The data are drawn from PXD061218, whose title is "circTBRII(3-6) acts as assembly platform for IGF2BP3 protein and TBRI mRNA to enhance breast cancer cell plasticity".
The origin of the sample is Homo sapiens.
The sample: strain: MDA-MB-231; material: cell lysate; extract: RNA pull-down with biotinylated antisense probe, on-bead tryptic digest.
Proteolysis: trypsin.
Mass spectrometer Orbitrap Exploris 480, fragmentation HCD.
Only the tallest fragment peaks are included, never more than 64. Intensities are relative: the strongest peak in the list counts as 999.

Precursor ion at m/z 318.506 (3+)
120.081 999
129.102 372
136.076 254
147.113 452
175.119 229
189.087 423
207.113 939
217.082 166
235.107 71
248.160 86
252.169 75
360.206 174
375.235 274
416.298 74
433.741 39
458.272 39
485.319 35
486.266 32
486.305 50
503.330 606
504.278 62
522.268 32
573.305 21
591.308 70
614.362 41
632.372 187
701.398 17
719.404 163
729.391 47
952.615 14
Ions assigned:
immonium F 120.081
y1-H2O 129.102
y1 147.113
internal-SE-CO 189.087
a2 207.113
internal-SE 217.082
b2 235.107
y4²⁺ 252.169
y6²⁺ 360.206
y3 416.298
y7²⁺ 433.741
y4-H2O 485.319
internal-ESLR 486.266
y4-NH3 486.305
y4 503.330
y5-H2O 614.362
y5 632.372
y6-H2O 701.398
y6 719.404
ID: SFSESLRK
Match probability: 99%
Chemical formula: C41H68N12O14 | Calculated monoisotopic mass: 952.4978 Da | Explained intensity: 81% | Bonds covered: 6 of 7 | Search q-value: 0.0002 | From protein: X-ray repair cross-complementing protein 5 (XRCC5, P13010) | Observed mass: 952.496 Da